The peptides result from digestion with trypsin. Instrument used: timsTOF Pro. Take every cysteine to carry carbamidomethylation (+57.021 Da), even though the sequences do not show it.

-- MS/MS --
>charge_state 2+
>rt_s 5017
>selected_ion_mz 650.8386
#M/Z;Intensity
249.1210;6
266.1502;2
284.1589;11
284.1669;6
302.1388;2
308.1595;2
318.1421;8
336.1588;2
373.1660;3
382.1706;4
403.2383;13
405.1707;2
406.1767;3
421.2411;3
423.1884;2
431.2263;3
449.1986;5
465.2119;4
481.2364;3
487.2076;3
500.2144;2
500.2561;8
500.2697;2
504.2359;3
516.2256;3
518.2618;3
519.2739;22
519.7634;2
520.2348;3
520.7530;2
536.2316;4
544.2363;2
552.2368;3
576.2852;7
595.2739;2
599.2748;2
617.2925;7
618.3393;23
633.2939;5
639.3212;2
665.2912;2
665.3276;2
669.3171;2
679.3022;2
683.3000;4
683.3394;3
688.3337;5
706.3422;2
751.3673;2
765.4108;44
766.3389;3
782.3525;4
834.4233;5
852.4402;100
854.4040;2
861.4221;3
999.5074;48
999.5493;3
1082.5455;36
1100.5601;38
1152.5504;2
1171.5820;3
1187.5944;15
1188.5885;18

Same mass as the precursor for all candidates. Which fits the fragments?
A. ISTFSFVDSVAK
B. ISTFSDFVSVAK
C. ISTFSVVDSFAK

Result: A, ISTFSFVDSVAK.

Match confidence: 99%
Ions assigned: int TF at 249.1210; b3-H2O at 284.1589; int FSF at 382.1706; b4-H2O at 431.2263; int SFVD at 449.1986; y9++ at 500.2561; b5-H2O at 518.2618; y5 at 519.2739; y6 at 618.3393; b6-H2O at 665.3276; b6 at 683.3394; y7 at 765.4108; y8-H2O at 834.4233; y8 at 852.4402; y9 at 999.5074; y10-H2O at 1082.5455; y10 at 1100.5601; y11 at 1187.5944; y11 isotope at 1188.5885